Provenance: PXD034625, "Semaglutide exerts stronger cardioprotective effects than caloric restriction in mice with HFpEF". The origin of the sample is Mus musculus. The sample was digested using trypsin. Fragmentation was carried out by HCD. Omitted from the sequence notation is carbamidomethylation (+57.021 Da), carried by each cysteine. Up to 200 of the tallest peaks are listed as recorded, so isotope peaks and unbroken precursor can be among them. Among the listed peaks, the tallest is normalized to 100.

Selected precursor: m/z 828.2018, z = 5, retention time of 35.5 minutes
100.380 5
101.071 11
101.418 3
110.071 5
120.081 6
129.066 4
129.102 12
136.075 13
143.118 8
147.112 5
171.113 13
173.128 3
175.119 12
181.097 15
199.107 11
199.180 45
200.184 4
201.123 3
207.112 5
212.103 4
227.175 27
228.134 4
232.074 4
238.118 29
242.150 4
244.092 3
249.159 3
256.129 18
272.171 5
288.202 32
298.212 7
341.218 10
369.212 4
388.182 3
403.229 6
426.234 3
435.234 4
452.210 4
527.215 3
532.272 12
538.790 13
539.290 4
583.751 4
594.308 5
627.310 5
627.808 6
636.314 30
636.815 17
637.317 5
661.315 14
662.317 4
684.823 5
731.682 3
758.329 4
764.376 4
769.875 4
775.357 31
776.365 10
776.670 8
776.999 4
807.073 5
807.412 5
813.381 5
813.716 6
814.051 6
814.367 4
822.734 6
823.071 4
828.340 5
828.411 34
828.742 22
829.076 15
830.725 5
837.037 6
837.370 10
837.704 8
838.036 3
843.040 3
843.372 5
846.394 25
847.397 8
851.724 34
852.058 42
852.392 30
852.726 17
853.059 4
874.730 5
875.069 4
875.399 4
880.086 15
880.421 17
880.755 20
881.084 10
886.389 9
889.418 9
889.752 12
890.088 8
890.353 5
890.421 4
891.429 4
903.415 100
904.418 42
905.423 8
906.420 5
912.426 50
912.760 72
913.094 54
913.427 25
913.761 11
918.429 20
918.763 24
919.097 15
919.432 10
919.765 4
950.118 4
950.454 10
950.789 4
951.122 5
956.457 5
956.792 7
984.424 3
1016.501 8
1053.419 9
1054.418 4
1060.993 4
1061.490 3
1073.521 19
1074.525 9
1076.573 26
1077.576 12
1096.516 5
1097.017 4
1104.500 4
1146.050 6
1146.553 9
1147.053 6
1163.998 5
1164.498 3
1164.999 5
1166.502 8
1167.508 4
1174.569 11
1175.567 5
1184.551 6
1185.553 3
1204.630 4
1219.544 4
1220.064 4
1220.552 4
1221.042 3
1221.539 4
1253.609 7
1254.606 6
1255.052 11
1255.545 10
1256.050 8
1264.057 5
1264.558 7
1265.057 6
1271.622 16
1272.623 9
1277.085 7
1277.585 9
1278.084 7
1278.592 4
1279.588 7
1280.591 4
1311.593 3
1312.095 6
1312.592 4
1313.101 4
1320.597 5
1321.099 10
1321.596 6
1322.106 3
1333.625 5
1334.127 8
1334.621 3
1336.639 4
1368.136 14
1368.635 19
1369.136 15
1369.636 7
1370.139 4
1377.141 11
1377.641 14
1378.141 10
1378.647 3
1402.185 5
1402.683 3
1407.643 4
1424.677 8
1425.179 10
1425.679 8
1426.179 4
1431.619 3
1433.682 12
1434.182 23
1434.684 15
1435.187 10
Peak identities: GA-CO internal at 101.07 | Imm-H at 110.07 | GA internal at 129.07 | Imm-Y at 136.08 | AV-CO internal at 143.12 | AV internal at 171.11 | IS-CO internal at 173.13 | y1 at 175.12 | PT-H2O internal at 181.10 | PT internal at 199.11 | a2 at 199.18 | a2 M+1 at 200.18 | IS internal at 201.12 | b2 at 227.18 | GIG internal at 228.13 | AC internal at 232.07 | PTG-H2O internal at 238.12 | IGA internal at 242.15 | NE internal at 244.09 | PTG internal at 256.13 | y2 at 288.20 | b3 at 298.21 | LPTG internal at 369.21 | y6(2+) at 388.18 | y3 at 403.23 | PTGIG internal at 426.23 | y8(2+) at 452.21 | y4 at 532.27 | y12-H2O(2+) at 627.31 | y12-H2O(2+) M+1 at 627.81 | y12(2+) at 636.31 | y12(2+) M+1 at 636.82 | y12(2+) M+2 at 637.32 | y5 at 661.32 | y5 M+1 at 662.32 | y6-NH3 at 758.33 | b22(3+) at 764.38 | y6 at 775.36 | y6 M+1 at 776.37 | b23(3+) at 813.38 | b23(3+) M+1 at 813.72 | b23(3+) M+2 at 814.05 | y7 at 846.39 | y7 M+1 at 847.40 | b24(3+) at 851.72 | b24(3+) M+1 at 852.06 | b24(3+) M+2 at 852.39 | b24(3+) M+3 at 852.73 | y8-NH3 at 886.39 | b25(3+) at 889.42 | b25(3+) M+1 at 889.75 | b25(3+) M+2 at 890.09 | b25(3+) M+3 at 890.42 | y8 at 903.42 | y8 M+1 at 904.42 | y8 M+2 at 905.42 | y8 M+3 at 906.42 | b26(3+) at 918.43 | b26(3+) M+1 at 918.76 | b26(3+) M+2 at 919.10 | b26(3+) M+3 at 919.43 | y9 at 1016.50 | b20(2+) at 1060.99 | b20(2+) M+1 at 1061.49 | y10 at 1073.52 | y10 M+1 at 1074.53 | b21(2+) at 1096.52 | b21(2+) M+1 at 1097.02 | b22(2+) at 1146.05 | b22(2+) M+1 at 1146.55 | b22(2+) M+2 at 1147.05 | y11 at 1174.57 | y11 M+1 at 1175.57 | y23-NH3(2+) at 1184.55 | y12-H2O at 1253.61 | y12-H2O M+1 at 1254.61 | y12 at 1271.62 | y12 M+1 at 1272.62 | b24(2+) at 1277.09 | b24(2+) M+1 at 1277.59 | b24(2+) M+2 at 1278.08 | b24(2+) M+3 at 1278.59 | b25(2+) at 1333.63 | b25(2+) M+1 at 1334.13 | b25(2+) M+2 at 1334.62 | b26-H2O(2+) at 1368.14 | b26-H2O(2+) M+1 at 1368.64 | b26-H2O(2+) M+2 at 1369.14 | b26-H2O(2+) M+3 at 1369.64 | b26(2+) at 1377.14 | b26(2+) M+1 at 1377.64 | b26(2+) M+2 at 1378.14 | b26(2+) M+3 at 1378.65 | b27-H2O(2+) at 1424.68 | b27-H2O(2+) M+1 at 1425.18 | b27-H2O(2+) M+2 at 1425.68 | b27-H2O(2+) M+3 at 1426.18 | b27(2+) at 1433.68 | b27(2+) M+1 at 1434.18 | b27(2+) M+2 at 1434.68 | b27(2+) M+3 at 1435.19
Putative peptide: IIACASYKPSKEESTSGSSHAVM[Oxidation]DISLPTGIGANEEDLR (prob. 99%)
PTMs: oxidation on M23; Mass error: +1.2 ppm; Explained intensity: 60%; Bond coverage: 21 of 38; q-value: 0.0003; Species: Mus musculus; Order not fixed by the main ion series: C4-H20